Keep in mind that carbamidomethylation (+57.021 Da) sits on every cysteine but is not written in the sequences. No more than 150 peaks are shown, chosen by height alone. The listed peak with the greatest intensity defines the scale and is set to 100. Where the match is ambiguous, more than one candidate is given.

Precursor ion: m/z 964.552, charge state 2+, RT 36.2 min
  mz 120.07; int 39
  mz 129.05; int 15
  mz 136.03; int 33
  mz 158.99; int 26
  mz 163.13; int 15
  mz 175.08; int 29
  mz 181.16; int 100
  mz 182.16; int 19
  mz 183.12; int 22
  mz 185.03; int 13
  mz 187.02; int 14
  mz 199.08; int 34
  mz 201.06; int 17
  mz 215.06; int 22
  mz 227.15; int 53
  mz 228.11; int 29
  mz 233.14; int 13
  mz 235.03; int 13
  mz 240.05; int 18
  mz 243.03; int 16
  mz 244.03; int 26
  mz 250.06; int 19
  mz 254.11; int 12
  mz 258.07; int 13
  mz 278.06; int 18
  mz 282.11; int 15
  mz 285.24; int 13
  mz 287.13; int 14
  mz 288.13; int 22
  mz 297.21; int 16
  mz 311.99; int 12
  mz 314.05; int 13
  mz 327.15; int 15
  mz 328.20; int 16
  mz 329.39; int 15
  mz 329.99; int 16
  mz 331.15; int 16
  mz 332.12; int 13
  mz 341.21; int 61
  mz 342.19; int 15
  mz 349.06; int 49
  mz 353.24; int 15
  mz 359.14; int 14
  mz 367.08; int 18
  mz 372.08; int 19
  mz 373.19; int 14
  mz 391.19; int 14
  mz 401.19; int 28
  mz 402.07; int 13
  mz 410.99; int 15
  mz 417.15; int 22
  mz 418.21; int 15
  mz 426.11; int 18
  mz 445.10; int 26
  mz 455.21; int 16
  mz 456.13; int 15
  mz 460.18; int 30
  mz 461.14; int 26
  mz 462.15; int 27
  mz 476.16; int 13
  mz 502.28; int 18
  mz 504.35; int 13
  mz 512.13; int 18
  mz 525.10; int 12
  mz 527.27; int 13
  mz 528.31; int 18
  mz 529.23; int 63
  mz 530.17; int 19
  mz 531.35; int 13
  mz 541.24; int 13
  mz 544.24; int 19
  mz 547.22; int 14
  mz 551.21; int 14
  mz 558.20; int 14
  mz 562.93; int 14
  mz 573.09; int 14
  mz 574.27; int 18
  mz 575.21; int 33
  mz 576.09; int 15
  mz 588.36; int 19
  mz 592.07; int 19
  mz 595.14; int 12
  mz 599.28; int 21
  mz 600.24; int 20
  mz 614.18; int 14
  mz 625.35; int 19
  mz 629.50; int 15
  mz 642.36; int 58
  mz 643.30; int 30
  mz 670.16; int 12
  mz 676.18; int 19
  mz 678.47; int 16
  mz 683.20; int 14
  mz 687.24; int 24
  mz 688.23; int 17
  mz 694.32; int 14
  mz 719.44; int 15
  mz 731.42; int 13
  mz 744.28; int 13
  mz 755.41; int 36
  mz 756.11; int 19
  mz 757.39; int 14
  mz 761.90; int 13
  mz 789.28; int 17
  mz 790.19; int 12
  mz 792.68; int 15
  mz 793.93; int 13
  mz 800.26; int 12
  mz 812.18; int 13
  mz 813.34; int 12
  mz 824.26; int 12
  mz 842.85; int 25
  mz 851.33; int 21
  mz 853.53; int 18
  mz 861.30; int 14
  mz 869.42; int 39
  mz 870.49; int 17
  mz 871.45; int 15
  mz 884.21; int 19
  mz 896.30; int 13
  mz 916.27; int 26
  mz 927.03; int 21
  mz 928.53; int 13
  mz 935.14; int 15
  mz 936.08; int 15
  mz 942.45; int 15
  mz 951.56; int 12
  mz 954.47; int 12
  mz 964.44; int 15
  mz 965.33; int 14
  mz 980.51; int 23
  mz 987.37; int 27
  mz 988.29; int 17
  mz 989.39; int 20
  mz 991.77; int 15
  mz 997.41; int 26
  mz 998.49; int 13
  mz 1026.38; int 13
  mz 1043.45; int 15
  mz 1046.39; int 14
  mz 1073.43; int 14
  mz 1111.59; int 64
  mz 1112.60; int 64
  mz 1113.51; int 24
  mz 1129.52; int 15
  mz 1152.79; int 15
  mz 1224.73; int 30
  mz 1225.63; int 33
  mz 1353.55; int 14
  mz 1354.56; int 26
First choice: LLNYAELNQNIIQLLR
Assignment confidence: 0.99
Close rivals: none
PTMs: none; Bond coverage: 13 of 15; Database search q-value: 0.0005; Order taken from the database: N8-Q9
Peak identities: {"136.03": "immonium Y", "175.08": "y(1)", "199.08": "a(2)", "227.15": "b(2)", "288.13": "y(2)", "341.21": "b(3)", "401.19": "y(3)", "504.35": "b(4)", "529.23": "y(4)", "530.17": "y(4) 13C", "547.22": "a(5)", "558.20": "b(5)-NH3", "575.21": "b(5)", "576.09": "b(5) 13C", "625.35": "y(5)-NH3", "642.36": "y(5)", "643.30": "y(5) 13C", "687.24": "b(6)-NH3", "755.41": "y(6)", "800.26": "b(7)-NH3", "869.42": "y(7)", "870.49": "y(7) 13C", "980.51": "y(8)-NH3", "1111.59": "y(9)", "1224.73": "y(10)"}

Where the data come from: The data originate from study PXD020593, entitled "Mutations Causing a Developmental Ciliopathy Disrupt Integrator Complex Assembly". The study covers Drosophila melanogaster and Homo sapiens. Conditions of this sample: strain: S2. Proteins were subjected to digestion with trypsin. The instrument in this experiment was Orbitrap Fusion. Fragment m/z values are accurate only to about 0.5.